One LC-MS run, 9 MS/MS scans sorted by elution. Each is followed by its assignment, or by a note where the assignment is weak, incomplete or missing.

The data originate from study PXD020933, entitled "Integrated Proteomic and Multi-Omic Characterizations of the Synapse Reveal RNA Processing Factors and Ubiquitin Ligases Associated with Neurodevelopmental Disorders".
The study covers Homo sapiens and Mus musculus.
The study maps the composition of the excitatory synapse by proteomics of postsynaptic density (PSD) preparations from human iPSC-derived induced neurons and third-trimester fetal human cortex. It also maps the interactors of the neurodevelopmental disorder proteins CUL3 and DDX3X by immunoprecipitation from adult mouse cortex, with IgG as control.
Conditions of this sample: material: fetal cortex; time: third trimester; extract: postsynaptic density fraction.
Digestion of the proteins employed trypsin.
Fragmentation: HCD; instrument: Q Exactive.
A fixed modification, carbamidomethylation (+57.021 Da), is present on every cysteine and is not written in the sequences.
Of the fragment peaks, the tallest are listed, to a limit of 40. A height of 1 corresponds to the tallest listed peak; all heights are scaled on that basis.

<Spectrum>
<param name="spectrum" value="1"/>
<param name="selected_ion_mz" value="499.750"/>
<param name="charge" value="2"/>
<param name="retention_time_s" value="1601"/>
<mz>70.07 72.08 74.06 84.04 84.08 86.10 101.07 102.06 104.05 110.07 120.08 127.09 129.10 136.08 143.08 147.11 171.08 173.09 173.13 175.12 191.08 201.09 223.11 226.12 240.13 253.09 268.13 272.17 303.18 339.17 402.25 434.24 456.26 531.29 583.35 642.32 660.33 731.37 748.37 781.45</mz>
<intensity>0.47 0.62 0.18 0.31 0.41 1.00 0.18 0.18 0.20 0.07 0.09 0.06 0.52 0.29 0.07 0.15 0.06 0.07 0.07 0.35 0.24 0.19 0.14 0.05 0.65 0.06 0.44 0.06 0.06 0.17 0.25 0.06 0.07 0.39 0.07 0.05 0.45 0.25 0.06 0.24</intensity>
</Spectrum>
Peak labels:
175.12 → y1
303.18 → y2
531.29 → y4
660.33 → y5
731.37 → y6
171.08 → b2
268.13 → b3
339.17 → b4
642.32 → y5-H2O
143.08 → a2
240.13 → a3
173.09 → int AE-CO
201.09 → int AE
70.07 → Imm-P
84.04 → Imm-E-H2O
86.10 → Imm-L/I
101.07 → Imm-Q
102.06 → Imm-E
First choice: [+27.9949]-AAPAEIDQR, probable, 85%; alternatively another sequence or form, outside chance, 15%

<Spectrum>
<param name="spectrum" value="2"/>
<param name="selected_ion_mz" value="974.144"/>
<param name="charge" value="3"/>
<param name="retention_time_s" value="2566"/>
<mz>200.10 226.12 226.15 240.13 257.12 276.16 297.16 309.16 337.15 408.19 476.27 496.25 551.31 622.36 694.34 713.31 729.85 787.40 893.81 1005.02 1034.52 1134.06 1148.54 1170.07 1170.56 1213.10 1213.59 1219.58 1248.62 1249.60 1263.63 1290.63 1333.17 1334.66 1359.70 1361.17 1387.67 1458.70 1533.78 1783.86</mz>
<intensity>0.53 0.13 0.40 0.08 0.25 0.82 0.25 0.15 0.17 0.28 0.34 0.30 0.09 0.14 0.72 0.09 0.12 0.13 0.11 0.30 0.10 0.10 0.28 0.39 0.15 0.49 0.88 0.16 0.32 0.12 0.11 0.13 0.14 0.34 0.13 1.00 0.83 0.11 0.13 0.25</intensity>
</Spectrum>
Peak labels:
276.16 → y2
476.27 → y4
1034.52 → y9
1148.54 → y10
1219.58 → y11
1290.63 → y12
1387.67 → y13
694.34 → y13(2+)
1458.70 → y14
729.85 → y14(2+)
1783.86 → y17
1005.02 → y19(2+)
1134.06 → y21(2+)
1213.10 → y23(2+)
1248.62 → y24(2+)
1361.17 → y27(2+)
200.10 → b2
257.12 → b3
496.25 → b6
1533.78 → b16
337.15 → b4-NH3
408.19 → b5-NH3
226.12 → int GPA
226.15 → int PK
240.13 → int PAA
297.16 → int GPAA
622.36 → int PKPVEA
First choice: AQGPAASAEEPKPVEAPAANS[+27.9949]DQTVTVKE, uncertain, 60%; alternatively AQGPAASAEEPKPVEAPAANSDQT[+27.9949]VTVKE, outside chance, 25%; alternatively another sequence or form, outside chance, 15%

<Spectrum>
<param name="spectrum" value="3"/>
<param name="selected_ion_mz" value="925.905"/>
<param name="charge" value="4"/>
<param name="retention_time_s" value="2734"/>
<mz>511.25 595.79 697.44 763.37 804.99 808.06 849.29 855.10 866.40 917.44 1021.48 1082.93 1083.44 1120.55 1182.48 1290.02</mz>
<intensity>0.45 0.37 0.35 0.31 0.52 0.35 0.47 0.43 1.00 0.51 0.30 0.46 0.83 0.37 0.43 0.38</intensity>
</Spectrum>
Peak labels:
866.40 → y7
1182.48 → y19(2+)
1290.02 → y21(2+)
1021.48 → b10
511.25 → b10(2+)
1120.55 → b11
595.79 → b12-NH3(2+)
1083.44 → b20-NH3(2+)
First choice: VGSNHGINQNVSQSLCQEDDYEDDKPTNYSER via the M+2 peak, uncertain, 60%; alternatively another sequence or form, uncertain, 40%

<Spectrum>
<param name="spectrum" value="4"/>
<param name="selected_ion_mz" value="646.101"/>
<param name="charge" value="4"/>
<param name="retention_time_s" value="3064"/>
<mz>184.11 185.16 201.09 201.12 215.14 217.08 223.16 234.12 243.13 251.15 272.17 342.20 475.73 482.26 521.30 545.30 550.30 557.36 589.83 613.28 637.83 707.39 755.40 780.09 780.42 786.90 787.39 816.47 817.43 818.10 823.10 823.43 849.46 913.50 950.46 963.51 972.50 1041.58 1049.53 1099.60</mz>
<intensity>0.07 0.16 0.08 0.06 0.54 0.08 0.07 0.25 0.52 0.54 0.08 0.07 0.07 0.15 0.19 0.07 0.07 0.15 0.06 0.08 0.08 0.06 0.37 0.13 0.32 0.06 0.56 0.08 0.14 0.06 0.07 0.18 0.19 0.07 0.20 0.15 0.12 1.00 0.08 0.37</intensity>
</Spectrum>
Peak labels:
557.36 → y5
1099.60 → y11
550.30 → y11(2+)
849.46 → y17(2+)
913.50 → y18(2+)
780.42 → y23(3+)
823.43 → y24(3+)
243.13 → b2
755.40 → y15-H2O(2+)
215.14 → a2
First choice: IEAEEAIKGLN[+0.9840]GQKPSGATEPITVK, favoured, 75%; alternatively IEAEEAIKGLNGQ[+0.9840]KPSGATEPITVK, outside chance, 15%

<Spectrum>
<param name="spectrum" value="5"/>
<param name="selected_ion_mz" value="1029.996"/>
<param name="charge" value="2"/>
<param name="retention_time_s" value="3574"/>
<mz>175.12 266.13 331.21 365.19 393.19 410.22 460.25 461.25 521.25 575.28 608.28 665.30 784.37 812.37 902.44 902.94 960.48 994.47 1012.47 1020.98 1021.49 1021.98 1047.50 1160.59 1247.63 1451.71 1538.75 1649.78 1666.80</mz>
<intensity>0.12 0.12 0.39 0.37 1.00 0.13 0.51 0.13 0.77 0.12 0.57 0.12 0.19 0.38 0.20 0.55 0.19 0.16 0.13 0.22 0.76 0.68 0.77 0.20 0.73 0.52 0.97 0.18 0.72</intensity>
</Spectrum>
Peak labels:
175.12 → y1
331.21 → y3
460.25 → y4
575.28 → y5
960.48 → y9
1047.50 → y10
1160.59 → y11
1247.63 → y12
1451.71 → y14
1538.75 → y15
1666.80 → y16
902.44 → y17(2+)
393.19 → b3
521.25 → b4
608.28 → b5
665.30 → b6
812.37 → b7
1649.78 → y16-NH3
994.47 → b9-H2O
365.19 → a3
784.37 → a7
1020.98 → prec-H2O(2+)
1021.49 → prec-NH3(2+)
266.13 → int HQ
First choice: [+27.9949]-NLHQSGFSLSGTQVDEGVR, probable, 90%

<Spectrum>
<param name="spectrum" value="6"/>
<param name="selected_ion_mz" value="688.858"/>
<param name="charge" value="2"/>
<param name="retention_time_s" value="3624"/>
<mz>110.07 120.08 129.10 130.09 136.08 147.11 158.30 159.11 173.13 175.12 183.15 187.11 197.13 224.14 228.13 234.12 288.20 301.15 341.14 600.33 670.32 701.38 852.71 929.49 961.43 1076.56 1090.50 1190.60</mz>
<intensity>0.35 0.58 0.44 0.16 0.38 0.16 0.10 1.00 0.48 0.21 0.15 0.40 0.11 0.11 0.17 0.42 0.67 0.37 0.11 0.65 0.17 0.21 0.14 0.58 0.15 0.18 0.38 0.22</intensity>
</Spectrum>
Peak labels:
147.11 → y1
600.33 → y5
701.38 → y6
929.49 → y8
1076.56 → y9
1190.60 → y10
187.11 → b2
301.15 → b3
129.10 → y1-H2O
130.09 → y1-NH3
159.11 → a2
341.14 → int PNE
120.08 → Imm-F
First choice: SVNFS[+27.9949]LTPNEIK, probable, 85%; alternatively another sequence or form, outside chance, 15%

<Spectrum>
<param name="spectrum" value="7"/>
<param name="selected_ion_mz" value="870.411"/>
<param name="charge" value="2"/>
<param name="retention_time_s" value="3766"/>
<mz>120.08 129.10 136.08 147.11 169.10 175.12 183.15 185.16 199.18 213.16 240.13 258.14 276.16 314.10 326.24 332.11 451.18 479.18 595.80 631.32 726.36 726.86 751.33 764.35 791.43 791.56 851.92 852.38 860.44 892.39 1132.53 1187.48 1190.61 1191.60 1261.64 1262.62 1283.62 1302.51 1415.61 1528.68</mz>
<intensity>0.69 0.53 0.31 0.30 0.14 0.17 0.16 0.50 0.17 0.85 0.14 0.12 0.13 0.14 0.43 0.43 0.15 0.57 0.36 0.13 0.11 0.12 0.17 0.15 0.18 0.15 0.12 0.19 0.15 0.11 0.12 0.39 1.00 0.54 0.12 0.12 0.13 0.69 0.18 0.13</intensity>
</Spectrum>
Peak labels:
147.11 → y1
276.16 → y2
1190.61 → y10
595.80 → y10(2+)
1261.64 → y11
631.32 → y11(2+)
332.11 → b3
479.18 → b4
1132.53 → b10
129.10 → y1-H2O
258.14 → y2-H2O
314.10 → b3-H2O
451.18 → a4
120.08 → Imm-F
First choice: [+27.9949]-STDFAPIKEDFGQEK, favoured, 70%; alternatively S[+27.9949]TDFAPIKEDFGQEK, outside chance, 10%; alternatively ST[+27.9949]DFAPIKEDFGQEK, outside chance, 5%

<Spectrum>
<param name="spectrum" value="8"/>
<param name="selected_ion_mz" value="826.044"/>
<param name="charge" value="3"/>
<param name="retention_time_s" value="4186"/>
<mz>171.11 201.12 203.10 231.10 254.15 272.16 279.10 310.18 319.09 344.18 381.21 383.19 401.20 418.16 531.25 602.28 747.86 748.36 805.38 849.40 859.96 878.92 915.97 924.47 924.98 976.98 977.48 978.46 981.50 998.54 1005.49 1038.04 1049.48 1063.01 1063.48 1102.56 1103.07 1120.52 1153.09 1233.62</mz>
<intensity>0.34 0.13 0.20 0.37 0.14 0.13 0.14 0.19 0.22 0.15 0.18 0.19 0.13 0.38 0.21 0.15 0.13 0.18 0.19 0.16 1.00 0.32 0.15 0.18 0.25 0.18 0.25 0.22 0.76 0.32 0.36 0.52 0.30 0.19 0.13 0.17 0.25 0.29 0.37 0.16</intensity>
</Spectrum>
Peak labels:
998.54 → y11
747.86 → y15(2+)
805.38 → y16(2+)
878.92 → y17(2+)
976.98 → y19(2+)
1005.49 → y20(2+)
1063.01 → y21(2+)
981.50 → y11-NH3
1063.48 → b21-H2O(2+)
254.15 → int GPV
748.36 → y15(2+) M+1
977.48 → y19(2+) M+1
First choice: GMYDGPVFDLTTT[+79.9663]PKGGTPAGSAR, uncertain, 55%; alternatively GMYDGPVFDLTT[+79.9663]TPKGGTPAGSAR, outside chance, 10%; alternatively GMYDGPVFDLT[+79.9663]TTPKGGTPAGSAR, outside chance, 10%; alternatively GMYDGPVFDLTTTPKGGT[+79.9663]PAGSAR, outside chance, 5%; alternatively another sequence or form, outside chance, 20%

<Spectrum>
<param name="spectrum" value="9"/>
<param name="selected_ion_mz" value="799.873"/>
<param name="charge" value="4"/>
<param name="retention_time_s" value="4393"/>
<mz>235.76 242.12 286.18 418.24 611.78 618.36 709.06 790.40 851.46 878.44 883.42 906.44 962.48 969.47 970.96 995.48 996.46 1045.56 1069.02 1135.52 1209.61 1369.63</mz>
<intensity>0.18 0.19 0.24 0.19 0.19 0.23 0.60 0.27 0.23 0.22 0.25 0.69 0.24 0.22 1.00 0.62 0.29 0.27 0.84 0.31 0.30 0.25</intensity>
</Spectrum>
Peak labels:
418.24 → y4
618.36 → y6
995.48 → y9
1209.61 → y11
906.44 → y17(2+)
970.96 → y18(2+)
1069.02 → y20(2+)
First choice: QKFCGMFCPVEGSSENKTIDFDSLSVGR via the M+1 peak, probable, 90%